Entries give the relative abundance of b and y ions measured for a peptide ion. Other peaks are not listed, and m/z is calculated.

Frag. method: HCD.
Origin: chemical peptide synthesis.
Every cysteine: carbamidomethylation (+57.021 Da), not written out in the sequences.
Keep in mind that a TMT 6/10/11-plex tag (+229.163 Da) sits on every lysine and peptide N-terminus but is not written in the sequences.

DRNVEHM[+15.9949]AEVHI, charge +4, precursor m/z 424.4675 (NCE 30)
1) 132.102: 150 y1
2) 251.153: 30 b2++
3) 269.161: 170 y2
4) 327.509: 200 b6+++
5) 345.197: 80 b1
6) 357.708: 40 b4++
7) 358.176: 50 y6++
8) 368.229: 60 y3
9) 376.520: 220 b7+++
10) 400.199: 110 b8+++
11) 422.230: 680 b5++
12) 443.214: 310 b9+++
13) 476.236: 60 b10+++
14) 490.759: 1000 b6++
15) 497.272: 80 y4
16) 521.923: 60 b11+++
17) 564.277: 60 b7++
18) 568.309: 230 y5
19) 599.795: 40 b8++
20) 664.317: 380 b9++
21) 713.851: 200 b10++
22) 715.344: 40 y6
23) 843.452: 30 b5

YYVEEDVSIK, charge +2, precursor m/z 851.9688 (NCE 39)
1) 376.276: 970 y1
2) 393.234: 900 b1
3) 489.360: 300 y2
4) 556.297: 860 b2
5) 576.392: 510 y3
6) 655.365: 430 b3
7) 675.460: 620 y4
8) 784.408: 380 b4
9) 790.487: 220 y5
10) 913.450: 210 b5
11) 919.530: 220 y6
12) 1028.477: 1000 b6
13) 1048.572: 300 y7
14) 1127.546: 250 b7
15) 1147.641: 120 y8
16) 1214.578: 240 b8
17) 1310.704: 290 y9

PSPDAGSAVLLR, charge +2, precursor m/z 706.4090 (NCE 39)
1) 175.119: 1000 y1
2) 288.203: 110 y2
3) 401.287: 70 y3
4) 414.255: 360 b2
5) 626.335: 470 b4
6) 715.446: 100 y7
7) 754.393: 100 b6
8) 786.483: 900 y8
9) 912.462: 470 b8
10) 998.563: 260 y10
11) 1011.531: 220 b9
12) 1085.595: 130 y11
13) 1124.615: 190 b10

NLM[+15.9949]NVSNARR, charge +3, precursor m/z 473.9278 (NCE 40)
1) 166.114: 20 y2++
2) 175.119: 980 y1
3) 201.632: 50 y3++
4) 258.654: 130 y4++
5) 302.170: 90 y5++
6) 331.220: 20 y2
7) 344.213: 930 b1
8) 351.704: 70 y6++
9) 402.257: 50 y3
10) 408.725: 100 y7++
11) 457.297: 1000 b2
12) 482.243: 80 y8++
13) 516.300: 90 y4
14) 603.332: 260 y5
15) 604.333: 260 b3
16) 702.401: 40 y6
17) 718.376: 110 b4
18) 816.443: 40 y7
19) 817.444: 20 b5

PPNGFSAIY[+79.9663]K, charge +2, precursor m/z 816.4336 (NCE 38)
1) 327.223: 130 b1
2) 376.276: 1000 y1
3) 538.319: 220 b3
4) 595.340: 140 b4
5) 619.305: 560 y2
6) 732.389: 270 y3
7) 742.409: 160 b5
8) 803.427: 240 y4
9) 829.441: 160 b6
10) 890.459: 350 y5
11) 900.478: 190 b7
12) 1013.562: 170 b8
13) 1037.527: 110 y6
14) 1094.548: 660 y7
15) 1256.591: 80 b9
16) 1305.644: 210 y9

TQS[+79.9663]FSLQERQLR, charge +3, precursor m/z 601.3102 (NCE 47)
1) 175.119: 1000 y1
2) 286.685: 160 y4++
3) 288.203: 160 y2
4) 331.218: 380 b1
5) 351.206: 20 y5++
6) 416.262: 220 y3
7) 459.276: 370 b2
8) 471.778: 50 y7++
9) 515.294: 50 y8++
10) 572.363: 40 y4
11) 588.828: 40 y9++
12) 829.464: 20 y6

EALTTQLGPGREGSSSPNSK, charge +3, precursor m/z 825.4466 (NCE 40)
1) 337.705: 60 y4++
2) 359.213: 980 b1
3) 376.276: 400 y1
4) 430.250: 1000 b2
5) 463.308: 330 y2
6) 543.334: 740 b3
7) 577.351: 140 y3
8) 639.336: 20 y10++
9) 644.382: 530 b4
10) 667.847: 20 y11++
11) 674.403: 830 y4
12) 677.388: 100 b11++
13) 716.373: 110 y12++
14) 741.909: 40 b12++
15) 744.884: 180 y13++
16) 745.429: 350 b5
17) 761.435: 260 y5
18) 770.420: 20 b13++
19) 801.426: 110 y14++
20) 813.936: 20 b14++
21) 848.468: 180 y6
22) 857.452: 80 b15++
23) 865.455: 90 y15++
24) 873.488: 600 b6
25) 900.968: 70 b16++
26) 915.979: 130 y16++
27) 935.500: 110 y7
28) 949.495: 20 b17++
29) 966.503: 180 y17++
30) 986.572: 280 b7
31) 992.521: 310 y8
32) 1006.516: 60 b18++
33) 1023.045: 120 y18++
34) 1043.593: 270 b8
35) 1050.032: 80 b19++
36) 1058.563: 230 y19++
37) 1121.564: 200 y9
38) 1197.668: 30 b10
39) 1431.739: 50 y12
40) 1488.760: 90 y13
41) 1601.844: 40 y14
42) 1713.897: 20 b15
43) 1729.903: 20 y15